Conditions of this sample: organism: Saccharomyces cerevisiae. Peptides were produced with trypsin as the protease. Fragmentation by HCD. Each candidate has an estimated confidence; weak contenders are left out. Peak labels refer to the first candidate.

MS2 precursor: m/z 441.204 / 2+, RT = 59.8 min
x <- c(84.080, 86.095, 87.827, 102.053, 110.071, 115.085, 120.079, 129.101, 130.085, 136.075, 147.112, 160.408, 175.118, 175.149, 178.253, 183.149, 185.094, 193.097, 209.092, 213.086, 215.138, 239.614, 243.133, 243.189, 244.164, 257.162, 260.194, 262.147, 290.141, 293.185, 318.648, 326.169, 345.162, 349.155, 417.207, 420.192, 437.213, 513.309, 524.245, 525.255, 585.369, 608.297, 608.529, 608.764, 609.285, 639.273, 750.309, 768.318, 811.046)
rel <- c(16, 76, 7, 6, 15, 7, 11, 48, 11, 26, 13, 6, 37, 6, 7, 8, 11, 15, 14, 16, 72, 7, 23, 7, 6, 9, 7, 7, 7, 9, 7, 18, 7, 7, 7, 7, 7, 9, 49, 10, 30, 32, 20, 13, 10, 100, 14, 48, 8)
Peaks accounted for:
y1 +R 175.118
y2 +D 290.141
y3 +F 437.213
y4 +S 524.245
y5 +D 639.273
y6 +E 768.318
b2 +LE 243.133
y3-NH3 420.192
y6-H2O 750.309
a2 215.138
imm L/I 86.095
imm F 120.079
Proposed peptides: {"LEDSFDR": 0.99}
Mods: none
Molecular formula: C37H56N10O15
Monoisotopic mass: 880.3927 Da
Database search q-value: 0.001